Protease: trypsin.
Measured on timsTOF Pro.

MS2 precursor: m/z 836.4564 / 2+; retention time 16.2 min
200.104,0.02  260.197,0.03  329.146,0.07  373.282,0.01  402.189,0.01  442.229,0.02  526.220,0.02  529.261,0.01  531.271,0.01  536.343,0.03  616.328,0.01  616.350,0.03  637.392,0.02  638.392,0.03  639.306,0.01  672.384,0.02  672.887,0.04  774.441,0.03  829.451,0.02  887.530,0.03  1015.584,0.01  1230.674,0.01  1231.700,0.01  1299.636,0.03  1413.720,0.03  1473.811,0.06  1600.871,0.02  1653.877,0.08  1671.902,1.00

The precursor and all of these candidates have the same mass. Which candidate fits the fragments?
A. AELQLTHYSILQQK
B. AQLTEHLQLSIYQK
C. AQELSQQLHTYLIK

Option C.

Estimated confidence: 99%
Fragment ions: 200.104 (b2); 260.197 (y2); 329.146 (b3); 373.282 (y3); 442.229 (b4); 529.261 (b5); 536.343 (y4); 637.392 (y5); 639.306 (b6-18); 672.384 (y11^2+); 672.887 (y11^2+ iso1); 774.441 (y6); 887.530 (y7); 1015.584 (y8); 1230.674 (y10); 1299.636 (b11); 1600.871 (y13); 1671.902 (prec)